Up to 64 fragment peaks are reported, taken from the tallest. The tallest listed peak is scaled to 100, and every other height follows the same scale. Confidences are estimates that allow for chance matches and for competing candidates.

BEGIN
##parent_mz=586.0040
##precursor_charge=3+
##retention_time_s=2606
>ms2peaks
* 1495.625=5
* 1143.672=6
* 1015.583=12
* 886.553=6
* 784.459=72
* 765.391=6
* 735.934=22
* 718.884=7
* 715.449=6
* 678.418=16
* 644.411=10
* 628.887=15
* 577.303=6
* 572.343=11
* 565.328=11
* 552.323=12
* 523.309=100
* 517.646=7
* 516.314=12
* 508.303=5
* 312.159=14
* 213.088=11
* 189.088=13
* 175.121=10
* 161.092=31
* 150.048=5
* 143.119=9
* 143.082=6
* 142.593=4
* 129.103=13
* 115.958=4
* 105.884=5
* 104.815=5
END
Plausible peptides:
1) TSPDVLKEIEKVLER (0.99)
Chemical formula: C77H134N20O26
Monoisotopic mass: 1754.9778 Da
Precursor error: +7.0 ppm
Explained intensity: 79%
Bond coverage: 11 of 14
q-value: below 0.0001
Species: Acididesulfobacillus acetoxydans
Neutral mass: 1754.990 Da
Stretches of unproven order: I9-E10, V12-E14
Marked peaks: 161.092 a2+, 175.121 y1+, 189.088 b2+, 213.088 PD internal, 312.159 PDV internal, 508.303 y8++, 516.314 y4+, 523.309 y13+++, 552.323 y14+++, 572.343 y9++, 628.887 y10++, 644.411 y5+, 678.418 y11++, 735.934 y12++, 784.459 y13++, 886.553 y7+, 1015.583 y8+, 1143.672 y9+

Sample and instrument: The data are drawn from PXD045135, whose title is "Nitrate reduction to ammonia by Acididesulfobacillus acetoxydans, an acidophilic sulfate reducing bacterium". Source organism: Acididesulfobacillus acetoxydans. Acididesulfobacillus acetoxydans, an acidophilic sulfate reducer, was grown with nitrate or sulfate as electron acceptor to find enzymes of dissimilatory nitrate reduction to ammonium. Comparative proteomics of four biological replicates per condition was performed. Recorded for this sample: strain: DSM 29876; material: cells; medium: anoxic basal medium with glycerol and yeast extract; time: mid-exponential phase; treatment: nitrate as electron acceptor (20 mM nitrate). Digestion of the proteins employed trypsin. The measurements used Orbitrap Exploris 480 as the mass spectrometer and HCD for fragmentation.